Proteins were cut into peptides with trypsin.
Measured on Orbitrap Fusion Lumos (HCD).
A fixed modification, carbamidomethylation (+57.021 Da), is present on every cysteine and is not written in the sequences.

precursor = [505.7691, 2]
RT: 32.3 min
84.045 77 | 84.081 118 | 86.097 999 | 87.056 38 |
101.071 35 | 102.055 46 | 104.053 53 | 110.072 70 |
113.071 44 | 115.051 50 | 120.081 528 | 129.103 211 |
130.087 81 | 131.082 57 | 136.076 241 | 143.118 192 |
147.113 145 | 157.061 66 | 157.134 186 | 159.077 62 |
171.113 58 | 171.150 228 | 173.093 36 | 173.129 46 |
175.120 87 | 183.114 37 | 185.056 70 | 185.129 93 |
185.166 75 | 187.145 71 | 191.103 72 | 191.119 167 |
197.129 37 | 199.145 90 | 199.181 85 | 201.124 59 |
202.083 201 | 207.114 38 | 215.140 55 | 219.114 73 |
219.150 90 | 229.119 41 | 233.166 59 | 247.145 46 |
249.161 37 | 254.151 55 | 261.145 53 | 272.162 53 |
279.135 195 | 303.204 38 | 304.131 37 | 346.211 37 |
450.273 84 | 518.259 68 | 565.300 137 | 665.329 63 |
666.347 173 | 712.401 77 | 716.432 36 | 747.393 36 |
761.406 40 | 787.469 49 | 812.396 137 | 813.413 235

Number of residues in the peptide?
It contains 10 residues.

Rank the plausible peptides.
VVFFGDGAAK - 99%

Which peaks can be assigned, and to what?
120.081 [imm(F)] | 171.150 [a2] | 129.103 [y1-H2O] | 147.113 [y1] | 812.396 [y8] | 84.081 [imm(K-NH3)] | 199.145 [b2] | 130.087 [y1-NH3] | 518.259 [y6] | 665.329 [b6] | 201.124 [y2-NH3] | 272.162 [y3-NH3] | 346.211 [b3]